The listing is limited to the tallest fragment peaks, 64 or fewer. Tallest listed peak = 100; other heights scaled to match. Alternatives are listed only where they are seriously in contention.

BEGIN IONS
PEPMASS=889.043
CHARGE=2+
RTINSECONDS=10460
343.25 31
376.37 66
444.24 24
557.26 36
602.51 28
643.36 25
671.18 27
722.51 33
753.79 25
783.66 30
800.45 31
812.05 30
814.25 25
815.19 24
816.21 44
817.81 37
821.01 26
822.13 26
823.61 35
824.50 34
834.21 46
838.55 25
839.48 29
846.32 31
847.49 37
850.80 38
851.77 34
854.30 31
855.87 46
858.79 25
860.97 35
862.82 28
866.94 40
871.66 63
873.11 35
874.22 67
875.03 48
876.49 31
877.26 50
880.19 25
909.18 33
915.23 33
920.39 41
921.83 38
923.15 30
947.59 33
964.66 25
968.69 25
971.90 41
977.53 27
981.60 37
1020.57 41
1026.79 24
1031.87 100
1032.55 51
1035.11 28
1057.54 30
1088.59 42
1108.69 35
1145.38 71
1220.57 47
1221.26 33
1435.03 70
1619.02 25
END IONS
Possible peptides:
1) [+229.1629]-LTIYTTLVGLLNAR [high]
Share of listed intensity explained: 15%
Bonds covered: 6 of 13
Species: Homo sapiens
Stretches of unproven order: L7-V8, G9-R14
Peak labels:
643.36 y6
855.87 y8
1057.54 y10
1220.57 y11
1435.03 y13
343.25 b1
444.24 b2
557.26 b3
838.55 y8-NH3
880.19 prec-H2O++

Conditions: Sample organism: Homo sapiens. Conditions of this sample: material: cells; health: high grade serous ovarian cancer; extract: acetyl-lysine peptide enrichment (acetylome); multiplexed conditions: cell line pairs (platinum-sensitive and resistant), carboplatin 8 h, 24 h or vehicle, plus bridge channel. The protease used was trypsin. MS2 spectra: CID, acquired on Orbitrap Fusion. MS2 resolution: low (0.5 m/z tolerance).